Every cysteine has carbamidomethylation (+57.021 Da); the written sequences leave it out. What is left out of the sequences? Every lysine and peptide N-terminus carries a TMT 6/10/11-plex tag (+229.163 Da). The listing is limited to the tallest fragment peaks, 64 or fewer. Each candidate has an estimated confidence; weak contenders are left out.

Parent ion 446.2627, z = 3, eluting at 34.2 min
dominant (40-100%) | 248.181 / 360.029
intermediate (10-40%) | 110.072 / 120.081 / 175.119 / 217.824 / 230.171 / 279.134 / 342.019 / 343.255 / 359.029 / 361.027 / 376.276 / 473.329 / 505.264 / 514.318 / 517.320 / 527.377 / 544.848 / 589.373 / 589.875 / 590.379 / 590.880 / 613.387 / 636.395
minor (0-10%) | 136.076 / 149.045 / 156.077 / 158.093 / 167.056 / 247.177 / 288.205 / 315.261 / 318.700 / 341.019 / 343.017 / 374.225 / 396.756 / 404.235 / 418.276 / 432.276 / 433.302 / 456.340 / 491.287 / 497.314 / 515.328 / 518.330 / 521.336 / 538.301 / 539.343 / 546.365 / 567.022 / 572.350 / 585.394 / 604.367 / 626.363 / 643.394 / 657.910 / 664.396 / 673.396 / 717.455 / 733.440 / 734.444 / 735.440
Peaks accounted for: 136.076 -> immonium Y | 230.171 -> whole tag | 318.700 -> y3^2+ | 374.225 -> b2 | 376.276 -> y1 | 505.264 -> b3 | 539.343 -> y2 | 636.395 -> y3 | 717.455 -> y4-18
Suggested sequence: GSMPVPYK - 90%
Mods: only the fixed ones | Intensity explained: 15% | Source protein: GTP-binding protein REM 2 (Rem2, Q9WTY2) | Residues: 68-75 | Protein's organism: Rattus norvegicus | Order taken from the database: G1-S2, P4-V5

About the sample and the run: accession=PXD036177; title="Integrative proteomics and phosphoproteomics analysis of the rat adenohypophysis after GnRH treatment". Derived from Rattus norvegicus. Sample conditions: material: adenohypophysis; multiplexed conditions: negative control and GnRH (gonadorelin) treated. Proteolysis was carried out with trypsin. Instrument used: Q Exactive HF. Fragmentation used: HCD.